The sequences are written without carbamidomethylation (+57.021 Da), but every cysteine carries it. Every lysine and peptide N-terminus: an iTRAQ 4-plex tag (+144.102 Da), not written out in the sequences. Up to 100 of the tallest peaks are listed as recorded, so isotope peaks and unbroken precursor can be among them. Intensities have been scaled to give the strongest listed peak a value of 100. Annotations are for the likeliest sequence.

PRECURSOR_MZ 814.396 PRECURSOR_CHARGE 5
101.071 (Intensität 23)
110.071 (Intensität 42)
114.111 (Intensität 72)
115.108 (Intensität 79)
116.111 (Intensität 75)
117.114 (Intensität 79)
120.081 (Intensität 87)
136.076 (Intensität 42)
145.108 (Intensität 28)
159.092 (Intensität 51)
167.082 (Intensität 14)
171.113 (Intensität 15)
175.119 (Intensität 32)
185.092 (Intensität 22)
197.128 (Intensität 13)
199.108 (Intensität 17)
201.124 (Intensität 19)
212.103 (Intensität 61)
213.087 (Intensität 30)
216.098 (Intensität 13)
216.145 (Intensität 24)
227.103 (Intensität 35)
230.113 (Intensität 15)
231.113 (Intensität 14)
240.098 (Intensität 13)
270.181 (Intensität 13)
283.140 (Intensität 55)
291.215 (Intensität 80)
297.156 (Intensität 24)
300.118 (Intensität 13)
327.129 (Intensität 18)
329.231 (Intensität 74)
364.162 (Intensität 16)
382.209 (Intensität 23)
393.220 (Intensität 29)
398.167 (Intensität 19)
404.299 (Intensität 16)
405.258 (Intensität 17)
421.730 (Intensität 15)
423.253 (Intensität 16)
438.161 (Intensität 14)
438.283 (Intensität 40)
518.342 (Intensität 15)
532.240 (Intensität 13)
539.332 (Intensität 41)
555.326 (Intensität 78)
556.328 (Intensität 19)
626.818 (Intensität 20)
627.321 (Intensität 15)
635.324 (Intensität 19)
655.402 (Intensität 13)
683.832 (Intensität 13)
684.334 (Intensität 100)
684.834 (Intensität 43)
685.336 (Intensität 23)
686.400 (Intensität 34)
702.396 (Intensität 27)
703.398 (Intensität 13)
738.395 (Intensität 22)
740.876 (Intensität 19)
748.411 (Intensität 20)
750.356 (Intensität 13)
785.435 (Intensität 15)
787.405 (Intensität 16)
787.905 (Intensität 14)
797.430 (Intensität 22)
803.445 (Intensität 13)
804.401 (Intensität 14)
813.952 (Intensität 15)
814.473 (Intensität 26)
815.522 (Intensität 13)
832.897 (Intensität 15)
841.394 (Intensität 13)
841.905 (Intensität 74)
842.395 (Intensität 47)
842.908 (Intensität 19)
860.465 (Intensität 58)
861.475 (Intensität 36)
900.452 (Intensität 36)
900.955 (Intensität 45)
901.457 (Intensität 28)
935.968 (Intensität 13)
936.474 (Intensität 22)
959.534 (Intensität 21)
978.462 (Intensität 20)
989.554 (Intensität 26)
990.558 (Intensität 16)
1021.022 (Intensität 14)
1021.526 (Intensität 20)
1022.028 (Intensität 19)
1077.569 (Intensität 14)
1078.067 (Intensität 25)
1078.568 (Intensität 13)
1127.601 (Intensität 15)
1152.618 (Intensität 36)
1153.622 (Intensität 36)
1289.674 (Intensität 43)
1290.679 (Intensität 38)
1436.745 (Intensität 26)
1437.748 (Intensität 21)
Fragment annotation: 101.07: immonium Q; 114.11: tag reporter; 115.11: tag reporter; 116.11: tag reporter; 117.11: tag reporter; 120.08: immonium F; 136.08: immonium Y; 145.11: intact tag; 159.09: immonium W; 291.22: y1+; 297.16: int PAQ; 423.25: b5++; 438.28: y2+; 539.33: y3+; 626.82: b8++; 627.32: b8++ 13C; 684.33: b9++; 684.83: b9++ 13C; 685.34: b9++ 13C2; 686.40: y4+; 740.88: b10++; 797.43: y5-NH3+; 832.90: b12-H2O++; 841.91: b12++
Interpretation: EALKDEYDDLSDLTPAQQETLSDWDSQFTFK
How sure: high, 90%
Formula: C172[13C]9H271N40[15N]3O63 | Calculated monoisotopic mass: 4066.9537 Da | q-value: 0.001 | Protein match: Membrane-associated progesterone receptor component 1 (Pgrmc1, O55022) | Species: Mus musculus | Residues the ladder does not order: E1-D5, E6-D8, S11-D12, L13-Q27

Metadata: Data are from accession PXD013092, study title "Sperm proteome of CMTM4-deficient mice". Organism: Mus musculus. Experimental condition: material: sperm; itraq mix: Cmtm4 knockout and wild type. Enzyme used for proteolysis: trypsin. Spectra from Q Exactive.